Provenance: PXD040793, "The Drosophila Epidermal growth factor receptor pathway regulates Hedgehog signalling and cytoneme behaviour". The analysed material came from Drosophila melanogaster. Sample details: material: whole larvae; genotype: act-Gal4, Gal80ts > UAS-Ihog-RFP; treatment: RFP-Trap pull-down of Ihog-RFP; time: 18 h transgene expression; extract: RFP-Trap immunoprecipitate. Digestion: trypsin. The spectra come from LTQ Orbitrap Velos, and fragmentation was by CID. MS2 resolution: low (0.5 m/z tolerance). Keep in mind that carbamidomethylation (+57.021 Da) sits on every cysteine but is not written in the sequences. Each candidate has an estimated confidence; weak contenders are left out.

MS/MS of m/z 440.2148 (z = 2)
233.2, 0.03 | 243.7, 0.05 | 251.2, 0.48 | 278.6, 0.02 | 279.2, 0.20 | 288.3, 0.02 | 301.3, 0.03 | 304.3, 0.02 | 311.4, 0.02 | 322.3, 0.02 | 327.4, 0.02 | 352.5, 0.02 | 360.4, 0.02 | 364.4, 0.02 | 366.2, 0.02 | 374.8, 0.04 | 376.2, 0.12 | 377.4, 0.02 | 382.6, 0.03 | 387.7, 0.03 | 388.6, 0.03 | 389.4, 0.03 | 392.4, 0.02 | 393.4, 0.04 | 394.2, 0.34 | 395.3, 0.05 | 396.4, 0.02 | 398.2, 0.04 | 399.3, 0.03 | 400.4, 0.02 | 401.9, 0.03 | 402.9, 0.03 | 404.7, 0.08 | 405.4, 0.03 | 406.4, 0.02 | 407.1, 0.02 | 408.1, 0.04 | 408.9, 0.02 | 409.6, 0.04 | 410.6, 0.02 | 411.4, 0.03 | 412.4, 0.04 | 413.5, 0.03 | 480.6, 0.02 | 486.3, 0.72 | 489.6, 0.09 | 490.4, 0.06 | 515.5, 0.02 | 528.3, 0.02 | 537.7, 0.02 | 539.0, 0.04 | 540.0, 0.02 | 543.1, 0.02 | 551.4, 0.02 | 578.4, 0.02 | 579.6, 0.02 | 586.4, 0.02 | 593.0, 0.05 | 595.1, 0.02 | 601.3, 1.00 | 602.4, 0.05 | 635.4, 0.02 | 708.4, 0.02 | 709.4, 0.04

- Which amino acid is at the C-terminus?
  Residue: arginine (R).

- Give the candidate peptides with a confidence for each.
  - DYDPTLR (confidence 0.98)

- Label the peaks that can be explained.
  288.3 = y2 +LR, 389.4 = y3 +T, 486.3 = y4 +P, 601.3 = y5 +D, 279.2 = b2 +DY, 394.2 = b3 +D, 376.2 = b3-H2O, 251.2 = a2, 395.3 = b3 iso1, 602.4 = y5 iso1

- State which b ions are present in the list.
  b2 and b3.

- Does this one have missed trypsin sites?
  There are none.

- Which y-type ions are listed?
  y2, y3, y4 and y5.